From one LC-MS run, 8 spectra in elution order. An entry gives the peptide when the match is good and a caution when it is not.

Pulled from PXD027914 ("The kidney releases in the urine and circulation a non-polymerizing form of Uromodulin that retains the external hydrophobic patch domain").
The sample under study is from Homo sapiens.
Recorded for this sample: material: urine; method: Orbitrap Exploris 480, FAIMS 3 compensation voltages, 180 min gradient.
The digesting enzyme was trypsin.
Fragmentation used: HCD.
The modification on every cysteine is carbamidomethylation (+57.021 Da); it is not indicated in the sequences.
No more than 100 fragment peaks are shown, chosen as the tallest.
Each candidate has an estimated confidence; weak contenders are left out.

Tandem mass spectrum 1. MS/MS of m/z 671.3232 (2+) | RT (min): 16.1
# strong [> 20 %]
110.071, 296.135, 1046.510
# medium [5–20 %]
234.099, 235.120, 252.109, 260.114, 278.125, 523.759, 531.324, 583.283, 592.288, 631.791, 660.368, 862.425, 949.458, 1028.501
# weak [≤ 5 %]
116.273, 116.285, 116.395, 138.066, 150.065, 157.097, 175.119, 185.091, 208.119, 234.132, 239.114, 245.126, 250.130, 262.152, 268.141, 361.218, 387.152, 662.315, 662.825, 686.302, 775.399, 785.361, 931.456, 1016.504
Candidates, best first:
1) GTHPSSDEGIVSR 99%
Theoretical neutral mass: 1340.6321 Da; Matched intensity: 81%; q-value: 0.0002; Protein's organism: Homo sapiens
Fragment matches: 1046.510 = y10; 110.071 = imm H; 296.135 = b3; 949.458 = y9; 660.368 = y6; 278.125 = b3-H2O; 583.283 = y11-H2O 2+; 523.759 = y10 2+; 1028.501 = y10-H2O; 235.120 = int(HP); 531.324 = y5; 862.425 = y8; 592.288 = y11 2+; 175.119 = y1; 775.399 = y7; 931.456 = y9-H2O; 262.152 = y2; 239.114 = int(TH); 268.141 = a3; 185.091 = int(PS); 157.097 = int(PS-CO); 361.218 = y3; 387.152 = int(PSSD); 662.315 = p-H2O 2+; 245.126 = y2-NH3

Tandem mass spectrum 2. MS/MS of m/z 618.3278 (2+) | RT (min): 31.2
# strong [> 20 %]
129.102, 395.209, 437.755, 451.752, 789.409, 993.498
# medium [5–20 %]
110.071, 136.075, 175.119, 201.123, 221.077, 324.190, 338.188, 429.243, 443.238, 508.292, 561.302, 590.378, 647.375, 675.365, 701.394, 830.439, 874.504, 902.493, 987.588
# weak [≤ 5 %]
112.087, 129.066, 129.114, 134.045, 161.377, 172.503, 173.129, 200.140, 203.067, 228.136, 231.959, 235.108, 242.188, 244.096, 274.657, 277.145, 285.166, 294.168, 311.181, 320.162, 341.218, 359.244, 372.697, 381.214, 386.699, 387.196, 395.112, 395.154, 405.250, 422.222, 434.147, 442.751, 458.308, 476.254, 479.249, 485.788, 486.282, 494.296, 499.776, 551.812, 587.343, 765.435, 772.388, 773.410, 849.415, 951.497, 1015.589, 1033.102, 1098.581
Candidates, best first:
1) HRQGPVNLLSD 99%
Theoretical neutral mass: 1234.6418 Da; Matched intensity: 57%; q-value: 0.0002; Protein's organism: Homo sapiens
Fragment matches: 395.209 = b7 2+; 451.752 = b8 2+; 789.409 = b7; 874.504 = a8; 221.077 = y2; 902.493 = b8; 338.188 = b6 2+; 110.071 = imm H; 675.365 = b6; 508.292 = b9 2+; 201.123 = int(LS); 443.238 = b8-NH3 2+; 647.375 = a6; 987.588 = a9; 294.168 = b2; 386.699 = b7-NH3 2+; 551.812 = b10 2+; 1015.589 = b9; 200.140 = int(NL-CO); 134.045 = y1; 203.067 = y2-H2O; 129.114 = imm R; 479.249 = b4; 277.145 = b2-NH3; 228.136 = int(NL); 772.388 = b7-NH3; 173.129 = int(LS-CO); 112.087 = imm R-NH3; 1098.581 = y10; 285.166 = int(RQ); 341.218 = int(NLL); 499.776 = b9-NH3 2+; 442.751 = b8-H2O 2+; 422.222 = b3

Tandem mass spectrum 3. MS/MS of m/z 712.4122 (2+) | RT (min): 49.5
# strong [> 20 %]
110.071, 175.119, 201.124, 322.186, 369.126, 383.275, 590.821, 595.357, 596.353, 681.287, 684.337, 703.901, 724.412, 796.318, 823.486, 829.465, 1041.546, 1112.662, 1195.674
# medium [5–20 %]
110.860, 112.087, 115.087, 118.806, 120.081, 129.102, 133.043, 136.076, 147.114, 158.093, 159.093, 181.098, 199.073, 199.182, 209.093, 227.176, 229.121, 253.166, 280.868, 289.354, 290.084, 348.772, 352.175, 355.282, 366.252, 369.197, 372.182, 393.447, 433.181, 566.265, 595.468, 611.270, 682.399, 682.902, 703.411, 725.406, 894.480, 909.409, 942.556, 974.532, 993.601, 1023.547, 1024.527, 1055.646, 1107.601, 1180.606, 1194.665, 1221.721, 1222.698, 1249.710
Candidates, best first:
1) LLRPDYALLGHR 99%
Theoretical neutral mass: 1422.8096 Da; Matched intensity: 53%; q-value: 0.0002; Protein's organism: Homo sapiens
Fragment matches: 1041.546 = y9; 175.119 = y1; 829.465 = b7; 595.357 = b5; 110.071 = imm H; 703.901 = p-NH3 2+; 383.275 = b3; 1112.662 = b10; 590.821 = y10-NH3 2+; 1221.721 = a11; 942.556 = b8; 1249.710 = b11; 199.182 = a2; 703.411 = p-H2O 2+; 112.087 = imm R-NH3; 136.076 = imm Y; 352.175 = y3-NH3; 1023.547 = y9-H2O; 158.093 = y1-NH3; 227.176 = b2; 1024.527 = y9-NH3; 1180.606 = y10-NH3; 366.252 = b3-NH3; 355.282 = a3; 369.197 = y3

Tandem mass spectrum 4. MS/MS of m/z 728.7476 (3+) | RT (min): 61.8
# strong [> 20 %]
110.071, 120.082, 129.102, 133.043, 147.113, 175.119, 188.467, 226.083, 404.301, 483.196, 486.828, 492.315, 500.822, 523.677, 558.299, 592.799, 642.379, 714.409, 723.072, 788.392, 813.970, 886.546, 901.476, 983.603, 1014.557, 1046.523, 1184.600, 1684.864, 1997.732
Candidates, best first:
1) RLPRPLPAVPGELTEATPNR 90%
Theoretical neutral mass: 2183.2175 Da; Matched intensity: 45%; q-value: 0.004; Protein's organism: Homo sapiens
Fragment matches: 1184.600 = y11; 723.072 = p-NH3 3+; 500.822 = b9 2+; 642.379 = b12 2+; 788.392 = y7; 983.603 = b9-NH3; 175.119 = y1; 901.476 = y8; 1014.557 = y19 2+; 813.970 = b15 2+; 592.799 = y11 2+; 492.315 = b9-NH3 2+; 558.299 = y5

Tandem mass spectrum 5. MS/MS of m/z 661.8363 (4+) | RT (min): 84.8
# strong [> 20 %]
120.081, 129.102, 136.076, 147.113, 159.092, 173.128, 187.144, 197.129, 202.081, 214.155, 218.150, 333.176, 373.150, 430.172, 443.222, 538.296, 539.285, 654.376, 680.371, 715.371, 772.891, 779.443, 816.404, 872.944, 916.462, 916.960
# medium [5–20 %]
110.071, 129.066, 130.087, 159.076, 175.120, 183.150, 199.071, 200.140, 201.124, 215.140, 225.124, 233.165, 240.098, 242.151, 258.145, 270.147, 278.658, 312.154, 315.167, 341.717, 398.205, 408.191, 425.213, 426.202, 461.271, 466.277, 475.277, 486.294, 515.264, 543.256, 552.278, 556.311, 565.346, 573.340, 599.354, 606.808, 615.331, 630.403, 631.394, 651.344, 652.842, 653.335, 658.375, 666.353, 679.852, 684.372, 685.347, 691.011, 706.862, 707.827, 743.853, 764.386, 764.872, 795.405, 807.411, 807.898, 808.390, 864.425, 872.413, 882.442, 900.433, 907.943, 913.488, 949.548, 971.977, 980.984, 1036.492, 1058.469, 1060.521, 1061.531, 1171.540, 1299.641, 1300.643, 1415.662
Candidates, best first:
1) QISNLQQ(deam)SISDAEQRGENALKDAK 90%
Theoretical neutral mass: 2643.3100 Da; Matched intensity: 49%; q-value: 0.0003; Protein's organism: Homo sapiens
Fragment matches: 816.404 = y15 2+; 129.102 = y1-H2O; 218.150 = y2; 916.960 = y17 2+ 13C; 715.371 = y13 2+; 539.285 = b5-NH3; 214.155 = a2; 916.462 = y17 2+; 443.222 = b4; 872.944 = y16 2+; 772.891 = y14 2+; 333.176 = y3; 202.081 = int(SN); 147.113 = y1; 538.296 = b5-H2O; 425.213 = b4-H2O; 556.311 = b5; 315.167 = y3-H2O; 980.984 = y18 2+; 242.151 = b2; 426.202 = b4-NH3; 807.898 = y15-NH3 2+; 461.271 = y4; 201.124 = y2-NH3; 615.331 = y11 2+; 882.442 = b8-H2O; 666.353 = b6-H2O; 864.425 = y16-NH3 2+; 130.087 = y1-NH3; 971.977 = y18-H2O 2+; 684.372 = b6; 312.154 = b3-NH3; 679.852 = y12 2+; 907.943 = y17-NH3 2+; 200.140 = y2-H2O; 795.405 = b7-H2O; 225.124 = b2-NH3; 1036.492 = y19-NH3 2+; 900.433 = b8; 1415.662 = b13; 706.862 = y13-NH3 2+

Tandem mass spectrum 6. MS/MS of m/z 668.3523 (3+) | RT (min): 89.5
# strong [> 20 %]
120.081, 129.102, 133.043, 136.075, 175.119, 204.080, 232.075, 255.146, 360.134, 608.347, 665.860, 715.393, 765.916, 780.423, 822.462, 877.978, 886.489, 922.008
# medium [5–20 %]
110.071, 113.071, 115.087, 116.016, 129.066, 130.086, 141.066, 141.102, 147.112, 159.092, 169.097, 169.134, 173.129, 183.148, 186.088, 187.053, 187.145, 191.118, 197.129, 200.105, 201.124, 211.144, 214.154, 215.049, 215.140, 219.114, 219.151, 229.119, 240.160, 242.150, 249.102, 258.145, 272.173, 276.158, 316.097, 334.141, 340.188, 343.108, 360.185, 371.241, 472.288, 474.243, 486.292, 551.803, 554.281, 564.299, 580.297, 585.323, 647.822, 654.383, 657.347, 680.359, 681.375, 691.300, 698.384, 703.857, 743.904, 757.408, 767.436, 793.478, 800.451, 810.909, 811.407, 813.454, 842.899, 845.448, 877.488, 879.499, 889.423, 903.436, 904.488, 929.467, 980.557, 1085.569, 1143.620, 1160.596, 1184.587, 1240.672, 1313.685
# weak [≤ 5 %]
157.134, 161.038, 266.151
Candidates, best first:
1) CAQLTVN(deam)LTRFPETVPR 99%
Theoretical neutral mass: 2002.0306 Da; Matched intensity: 59%; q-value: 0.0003; Protein's organism: Homo sapiens
Fragment matches: 765.916 = y13 2+; 204.080 = a2; 822.462 = y14 2+; 886.489 = y15 2+; 360.134 = b3; 608.347 = y10 2+; 133.043 = a1; 232.075 = b2; 877.978 = y15-NH3 2+; 665.860 = y11 2+; 120.081 = imm F; 715.393 = y12 2+; 175.119 = y1; 922.008 = y16 2+; 255.146 = y2-NH3; 698.384 = y6; 472.288 = y4; 845.448 = y7; 201.124 = int(TV); 173.129 = int(TV-CO); 272.173 = y2; 197.129 = int(VP); 187.145 = int(LT-CO); 877.488 = y15-H2O 2+; 343.108 = b3-NH3; 757.408 = y13-NH3 2+; 169.134 = int(VP-CO); 371.241 = y3; 215.140 = int(LT); 200.105 = int(AQ); 551.803 = y9 2+; 242.150 = int(QL); 657.347 = y11-NH3 2+; 214.154 = int(QL-CO); 1085.569 = y9-NH3; 813.454 = y14-H2O 2+; 229.119 = int(N(deam)L); 1313.685 = y11-NH3

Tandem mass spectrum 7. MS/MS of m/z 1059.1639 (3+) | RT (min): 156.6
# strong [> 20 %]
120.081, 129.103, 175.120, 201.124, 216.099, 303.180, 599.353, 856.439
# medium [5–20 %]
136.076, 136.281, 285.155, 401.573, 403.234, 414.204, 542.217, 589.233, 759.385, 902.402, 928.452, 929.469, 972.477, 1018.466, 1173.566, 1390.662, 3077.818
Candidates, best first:
1) (carb)-LQETSNWLLSQQQADGSFQDPCPVLDR 40%
2) other 60%
Fragment matches: 856.439 = y7; 599.353 = y5; 120.081 = imm F; 129.103 = a1; 175.120 = y1; 201.124 = int(LS); 216.099 = int(SQ); 1390.662 = y12; 414.204 = b3; 285.155 = b2; 902.402 = b7; 759.385 = y6; 403.234 = y3

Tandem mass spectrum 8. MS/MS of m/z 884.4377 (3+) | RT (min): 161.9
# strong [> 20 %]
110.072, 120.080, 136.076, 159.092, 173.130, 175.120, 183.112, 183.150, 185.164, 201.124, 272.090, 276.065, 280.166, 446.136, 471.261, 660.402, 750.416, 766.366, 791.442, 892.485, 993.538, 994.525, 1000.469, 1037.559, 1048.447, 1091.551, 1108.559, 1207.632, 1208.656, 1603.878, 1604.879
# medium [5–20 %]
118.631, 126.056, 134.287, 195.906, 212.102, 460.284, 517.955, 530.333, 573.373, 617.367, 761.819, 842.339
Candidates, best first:
1) N(deam)CSTNPPYLPVTVVN(deam)TTMSLTALR 98%
Theoretical neutral mass: 2650.2982 Da; Matched intensity: 59%; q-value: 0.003; Protein's organism: Homo sapiens
Fragment matches: 1108.559 = y10; 136.076 = imm Y; 201.124 = int(VT); 791.442 = y7; 993.538 = y9; 1207.632 = y11; 660.402 = y6; 471.261 = int(PPYL); 175.120 = y1; 892.485 = y8; 1091.551 = y10-NH3; 1048.447 = b9; 1037.559 = y19 2+; 276.065 = b2; 1604.879 = y15 13C; 1603.878 = y15; 446.136 = b4-H2O; 183.112 = int(VT-H2O); 573.373 = y5; 460.284 = y4; 212.102 = int(NP)